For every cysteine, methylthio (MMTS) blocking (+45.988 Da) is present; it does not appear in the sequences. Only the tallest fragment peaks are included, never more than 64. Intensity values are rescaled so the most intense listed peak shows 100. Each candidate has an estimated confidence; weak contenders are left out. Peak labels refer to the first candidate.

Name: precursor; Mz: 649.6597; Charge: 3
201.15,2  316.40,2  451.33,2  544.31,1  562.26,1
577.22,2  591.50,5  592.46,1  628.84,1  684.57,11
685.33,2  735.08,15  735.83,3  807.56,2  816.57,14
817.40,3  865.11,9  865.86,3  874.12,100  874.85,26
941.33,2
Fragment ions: 591.50 = y11^2+; 684.57 = y13^2+; 735.08 = y14^2+; 816.57 = y15^2+; 874.12 = y16^2+; 201.15 = b2; 865.11 = y16-18^2+
Best candidate: TVDYTADPVNGFNAVVHK, probable, 90%
Theoretical neutral mass: 1945.9534 Da
Intensity explained: 76%
Bond coverage: 5 of 17
Measured neutral mass: 1945.957 Da
Order not fixed by the main ion series: T1-V2, A6-D7, P8-K18

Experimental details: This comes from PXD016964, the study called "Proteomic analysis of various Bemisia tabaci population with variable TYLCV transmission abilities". Species: Bemisia tabaci. Digest: trypsin. MS instrument: LTQ Orbitrap Velos. Fragments were measured at unit resolution, so match them within 0.5 m/z.